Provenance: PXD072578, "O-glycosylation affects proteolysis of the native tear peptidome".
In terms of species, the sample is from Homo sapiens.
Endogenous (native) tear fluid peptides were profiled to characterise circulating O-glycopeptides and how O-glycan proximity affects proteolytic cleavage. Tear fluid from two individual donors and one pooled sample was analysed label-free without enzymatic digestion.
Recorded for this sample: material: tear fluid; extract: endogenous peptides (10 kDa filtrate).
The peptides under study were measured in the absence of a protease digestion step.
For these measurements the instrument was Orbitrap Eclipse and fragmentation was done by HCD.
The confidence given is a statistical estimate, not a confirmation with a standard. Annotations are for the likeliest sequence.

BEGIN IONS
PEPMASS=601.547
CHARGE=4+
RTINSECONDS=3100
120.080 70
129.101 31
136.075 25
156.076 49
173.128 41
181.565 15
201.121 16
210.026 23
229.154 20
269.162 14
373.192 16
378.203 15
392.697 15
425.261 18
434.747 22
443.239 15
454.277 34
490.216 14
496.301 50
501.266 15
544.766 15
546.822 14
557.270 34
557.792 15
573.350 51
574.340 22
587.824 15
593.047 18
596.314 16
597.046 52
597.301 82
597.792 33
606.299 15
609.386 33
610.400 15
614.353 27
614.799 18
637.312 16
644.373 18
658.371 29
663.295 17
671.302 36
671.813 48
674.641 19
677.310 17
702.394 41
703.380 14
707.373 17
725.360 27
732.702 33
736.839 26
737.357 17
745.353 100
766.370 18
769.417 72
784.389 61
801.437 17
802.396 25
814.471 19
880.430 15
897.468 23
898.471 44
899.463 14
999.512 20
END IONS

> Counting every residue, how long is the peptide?
It contains 20 residues.

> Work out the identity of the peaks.
imm(F) 120.080; y_1 156.076; y_2 269.162; b_7-17^2+ 392.697; y_3 425.261; y_4 496.301; internal C[+57.0215]LAR 501.266; y_9^2+ 557.270; precursor-18^4+ 597.046; precursor-17^4+ 597.301; y_5 609.386; y_10^2+ 614.799; b_11-17^2+ 637.312; y_11-17^2+ 663.295; b_6-17 671.302; y_11^2+ 671.813; y_12-17^2+ 736.839; y_12^2+ 745.353; y_6 769.417; b_7-17 784.389; b_8-17 897.468; y_7 898.471; y_8 999.512

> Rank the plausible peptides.
QSETKNLLFNDNTEC[+57.0215]LARLH
Reliability: 0.99

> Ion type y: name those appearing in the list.
y1, y2, y3, y4, y5, y6, y7, y8, y9, y10, y11 and y12.

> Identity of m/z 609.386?
mz=609.386; ion=y_5; description=the last 5 residues (LARLH), charge 1+